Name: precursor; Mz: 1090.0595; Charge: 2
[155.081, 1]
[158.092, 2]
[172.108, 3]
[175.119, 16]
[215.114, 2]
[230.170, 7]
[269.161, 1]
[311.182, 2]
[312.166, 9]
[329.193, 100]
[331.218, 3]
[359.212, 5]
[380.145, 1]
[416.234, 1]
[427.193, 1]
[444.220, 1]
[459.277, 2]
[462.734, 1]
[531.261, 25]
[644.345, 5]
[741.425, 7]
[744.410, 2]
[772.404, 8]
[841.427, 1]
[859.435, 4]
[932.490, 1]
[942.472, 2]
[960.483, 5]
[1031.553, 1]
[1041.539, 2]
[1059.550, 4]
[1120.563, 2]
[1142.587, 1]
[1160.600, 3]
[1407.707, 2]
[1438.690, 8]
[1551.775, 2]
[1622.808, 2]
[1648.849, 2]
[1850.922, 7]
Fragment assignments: 155.081 [internal PG] | 158.092 [y(1)-NH3] | 175.119 [y(1)] | 215.114 [y(2)-NH3] | 230.170 [cleaved tag] | 311.182 [y(3)-H2O] | 312.166 [y(3)-NH3] | 329.193 [y(3)] | 331.218 [a(1)] | 359.212 [b(1)] | 380.145 [internal TYD] | 416.234 [b(2)] | 427.193 [y(4)-NH3] | 444.220 [y(4)] | 531.261 [b(3)] | 644.345 [b(4)] | 741.425 [y(7)] | 744.410 [a(5)] | 772.404 [b(5)] | 841.427 [b(6)-H2O] | 859.435 [b(6)] | 932.490 [a(7)] | 942.472 [b(7)-H2O] | 960.483 [b(7)] | 1031.553 [a(8)] | 1041.539 [b(8)-H2O] | 1059.550 [b(8)] | 1120.563 [y(10)] | 1142.587 [b(9)-H2O] | 1160.600 [b(9)] | 1407.707 [y(13)] | 1438.690 [b(11)] | 1551.775 [b(12)] | 1622.808 [b(13)] | 1648.849 [y(15)] | 1850.922 [b(15)]
Candidates:
  (tmt)-EGDIQSTVTYDLALDPGR | very strong
Molecular formula: C91[13C]4H152N23[15N]O34
Theoretical neutral mass: 2178.1007 Da
Explained intensity: 97%
Bonds covered: 15 of 17
Order not shown by the fragments: Y10-D11, P16-G17

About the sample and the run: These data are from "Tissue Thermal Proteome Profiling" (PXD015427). Species sampled: Rattus norvegicus. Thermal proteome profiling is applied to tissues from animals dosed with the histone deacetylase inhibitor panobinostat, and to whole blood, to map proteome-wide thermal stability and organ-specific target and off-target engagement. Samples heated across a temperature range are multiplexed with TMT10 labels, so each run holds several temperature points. The digest was prepared with trypsin. Acquisition details: instrument Q Exactive, fragmentation HCD.